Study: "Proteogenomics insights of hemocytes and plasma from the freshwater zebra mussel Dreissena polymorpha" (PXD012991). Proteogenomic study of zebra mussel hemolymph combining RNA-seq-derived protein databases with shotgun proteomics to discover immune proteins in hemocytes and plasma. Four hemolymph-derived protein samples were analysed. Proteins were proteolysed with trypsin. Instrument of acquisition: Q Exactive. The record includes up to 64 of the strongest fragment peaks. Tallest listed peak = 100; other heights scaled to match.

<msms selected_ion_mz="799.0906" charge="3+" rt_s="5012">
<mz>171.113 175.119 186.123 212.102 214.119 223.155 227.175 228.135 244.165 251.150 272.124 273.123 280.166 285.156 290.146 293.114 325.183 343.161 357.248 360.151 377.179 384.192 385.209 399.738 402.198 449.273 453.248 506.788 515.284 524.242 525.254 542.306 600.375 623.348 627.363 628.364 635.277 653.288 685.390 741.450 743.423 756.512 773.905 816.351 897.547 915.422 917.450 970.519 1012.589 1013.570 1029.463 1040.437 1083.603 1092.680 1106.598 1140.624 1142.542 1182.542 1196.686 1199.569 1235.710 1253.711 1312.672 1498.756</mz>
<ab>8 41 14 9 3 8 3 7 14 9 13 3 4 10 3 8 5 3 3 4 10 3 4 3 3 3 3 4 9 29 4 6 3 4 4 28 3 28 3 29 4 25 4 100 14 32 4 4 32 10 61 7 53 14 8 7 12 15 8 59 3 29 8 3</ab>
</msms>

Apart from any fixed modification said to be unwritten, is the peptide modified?
Negative.

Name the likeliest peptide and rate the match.
1. KGTDLLLGVDALGLNVYEFSDR (99%)

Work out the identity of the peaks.
int. LG (171.113), y1 (175.119), b2 (186.123), int. NV (214.119), int. LL (227.175), int. LN (228.135), int. GVD (272.124), int. GLN (285.156), y2 (290.146), int. YE (293.114), int. GVDA (343.161), y3-NH3 (360.151), y3 (377.179), b4-H2O (384.192), int. LGVD (385.209), b8 2+ (399.738), b4 (402.198), b9 2+ (449.273), b10 2+ (506.788), b5 (515.284), y4 (524.242), b11 2+ (542.306), a6 (600.375), b13 2+ (627.363), b6 (628.364), y5-H2O (635.277), y5 (653.288), b7 (741.450), y6 (816.351), b9 (897.547), y7 (915.422), y8 (1029.463), b11 (1083.603), y9 (1142.542), y10-NH3 (1182.542), b12 (1196.686), y10 (1199.569), b13-H2O (1235.710), b13 (1253.711)

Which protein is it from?
FERM domain-containing protein (DPMN_055454, A0A9D4CQT9), residues 212 to 233.